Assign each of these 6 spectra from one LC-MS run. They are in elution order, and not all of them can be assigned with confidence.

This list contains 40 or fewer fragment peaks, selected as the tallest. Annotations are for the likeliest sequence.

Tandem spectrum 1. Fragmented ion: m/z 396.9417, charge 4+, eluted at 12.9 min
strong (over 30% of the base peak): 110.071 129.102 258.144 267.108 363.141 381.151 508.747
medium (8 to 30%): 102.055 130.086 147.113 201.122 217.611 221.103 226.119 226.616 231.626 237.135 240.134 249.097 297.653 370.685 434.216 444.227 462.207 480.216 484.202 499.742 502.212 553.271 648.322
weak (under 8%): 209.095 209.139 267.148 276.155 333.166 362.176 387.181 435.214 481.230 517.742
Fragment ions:
- y1 +K, 147.11
- y2 +E, 276.16
- y4++ +EK, 267.15
- y5 +D, 648.32
- y9++, 553.27
- b2 +EH, 267.11
- b3 +N, 381.15
- b4 +V, 480.22
- y1-H2O, 129.10
- y1-NH3, 130.09
- y2-H2O, 258.14
- y7-H2O++, 444.23
- y8-H2O++, 508.75
- b2-H2O, 249.10
- b3-H2O, 363.14
- b4-H2O, 462.21
- a1, 102.06
- internal-EEKD, 502.21
- immonium H, 110.07
Candidate: EHNVAEEKDEKEK (99%)
Modified residues: none; Error: -3.2 ppm; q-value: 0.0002; Protein: Syntaxin-binding protein 5 (Stxbp5, Q8K400)

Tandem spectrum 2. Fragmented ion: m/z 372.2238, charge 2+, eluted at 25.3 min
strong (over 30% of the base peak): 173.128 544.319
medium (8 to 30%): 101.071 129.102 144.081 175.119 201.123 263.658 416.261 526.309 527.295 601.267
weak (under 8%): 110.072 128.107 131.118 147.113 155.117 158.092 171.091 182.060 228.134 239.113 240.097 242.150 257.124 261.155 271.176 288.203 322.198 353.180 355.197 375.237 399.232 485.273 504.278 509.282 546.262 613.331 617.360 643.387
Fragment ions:
- y1 +K, 147.11
- y2 +N, 261.16
- b3 +AAV, 242.15
- y1-H2O, 129.10
- y4-NH3, 485.27
- b4-NH3, 353.18
- immonium Q, 101.07
Candidate: AAVQLNK (60%); else another sequence or form (40%)

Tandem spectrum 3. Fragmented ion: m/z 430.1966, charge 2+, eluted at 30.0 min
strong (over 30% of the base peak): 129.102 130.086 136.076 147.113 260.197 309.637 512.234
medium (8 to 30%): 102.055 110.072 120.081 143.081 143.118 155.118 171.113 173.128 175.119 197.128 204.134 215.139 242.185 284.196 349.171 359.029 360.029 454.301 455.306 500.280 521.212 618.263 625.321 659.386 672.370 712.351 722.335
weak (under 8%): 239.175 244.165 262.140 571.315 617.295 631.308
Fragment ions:
- y1 +K, 147.11
- y2 +D, 262.14
- y3 +S, 349.17
- y4 +Y, 512.23
- y5 +I, 625.32
- y6 +S, 712.35
- y1-H2O, 129.10
- y1-NH3, 130.09
- immonium Y, 136.08
Candidate: M[Oxidation]SIYSDK (99%)
Modified residues: oxidation on M1; Error: -0.8 ppm; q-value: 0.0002; Protein: Glutamate receptor ionotropic, NMDA 1 (Grin1, P35438)

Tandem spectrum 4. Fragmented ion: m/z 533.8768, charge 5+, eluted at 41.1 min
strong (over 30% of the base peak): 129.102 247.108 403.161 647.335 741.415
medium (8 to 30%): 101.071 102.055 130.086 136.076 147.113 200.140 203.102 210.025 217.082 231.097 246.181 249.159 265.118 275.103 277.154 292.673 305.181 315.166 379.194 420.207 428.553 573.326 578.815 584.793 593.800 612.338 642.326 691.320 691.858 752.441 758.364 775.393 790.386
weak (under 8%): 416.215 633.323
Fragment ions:
- y1 +K, 147.11
- y2 +V, 246.18
- y5 +PTE, 573.33
- y7 +PA, 741.42
- y11++, 578.82
- y13++ +PE, 691.86
- b2 +TE, 231.10
- b4 +KG, 416.22
- b6 +PV, 612.34
- b11++, 593.80
- b12++ +P, 642.33
- b12+++, 428.55
- y1-H2O, 129.10
- y1-NH3, 130.09
- b11-H2O++, 584.79
- b12-H2O++, 633.32
- b15-NH3++, 790.39
- a2, 203.10
- internal-EKG, 315.17
- immonium E, 102.06
Candidate: TEKGPVETKSEPPESEAKPAPTEVK (90%)
Modified residues: none; Error: -0.7 ppm; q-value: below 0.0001; Protein: Neural cell adhesion molecule 1 (Ncam1, P13595)

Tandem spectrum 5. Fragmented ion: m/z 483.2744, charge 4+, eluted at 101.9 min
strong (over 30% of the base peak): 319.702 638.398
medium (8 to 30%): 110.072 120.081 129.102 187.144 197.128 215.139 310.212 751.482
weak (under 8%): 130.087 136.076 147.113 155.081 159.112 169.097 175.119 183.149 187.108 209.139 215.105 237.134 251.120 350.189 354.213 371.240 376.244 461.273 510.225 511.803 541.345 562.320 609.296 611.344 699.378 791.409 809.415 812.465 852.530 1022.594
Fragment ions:
- y1 +K, 147.11
- y4 +SNI, 461.27
- y5 +T, 562.32
- y6 +H, 699.38
- y6++, 350.19
- y7 +L, 812.47
- y9 +PL, 1022.59
- y9++, 511.80
- b2 +VD, 215.11
- b6, 609.30
- y1-H2O, 129.10
- y1-NH3, 130.09
- a2, 187.11
- immonium H, 110.07
Candidate: VDGSIHVSLPLLHTSNIK (90%)
Modified residues: none; Error: +0.1 ppm; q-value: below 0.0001; Protein: Protein FAM171B (Fam171b, Q14CH0)

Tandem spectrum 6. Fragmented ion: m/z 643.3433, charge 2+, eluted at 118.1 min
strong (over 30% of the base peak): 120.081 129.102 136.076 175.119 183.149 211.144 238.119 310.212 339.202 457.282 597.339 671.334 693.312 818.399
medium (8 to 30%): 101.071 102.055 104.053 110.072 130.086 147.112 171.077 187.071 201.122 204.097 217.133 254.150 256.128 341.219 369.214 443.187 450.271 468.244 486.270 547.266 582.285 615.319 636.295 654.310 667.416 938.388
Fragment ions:
- y2 +NA, 204.10
- y6, 671.33
- y7 +F, 818.40
- b3 +GTP, 256.13
- b4 +L, 369.21
- y2-NH3, 187.07
- y4-H2O, 443.19
- y6-NH3, 654.31
- b3-H2O, 238.12
- b5-H2O, 450.27
- b6-H2O, 597.34
- a4, 341.22
- internal-PLV, 310.21
- internal-PLQ, 339.20
- internal-PLVF, 457.28
- internal-PLQE, 468.24
- internal-FPLQ, 486.27
- internal-PLQEN, 582.29
- internal-PLVFPL, 667.42
- immonium Q, 101.07
- immonium E, 102.06
- immonium F, 120.08
Candidate: GTPLVFPLQENA (90%)
Modified residues: none; Error: +0.5 ppm; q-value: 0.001; Protein: Sodium/hydrogen exchanger 7 (Slc9a7, Q8BLV3)

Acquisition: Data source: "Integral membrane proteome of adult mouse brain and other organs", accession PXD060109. The sample under study is from Mus musculus. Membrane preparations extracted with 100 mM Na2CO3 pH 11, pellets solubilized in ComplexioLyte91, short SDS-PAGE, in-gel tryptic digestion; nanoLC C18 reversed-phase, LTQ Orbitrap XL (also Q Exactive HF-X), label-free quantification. Sample conditions: genotype: wild type; material: forebrain; extract: integral membrane fraction (carbonate-extracted); time: adult. Digestion was done with trypsin.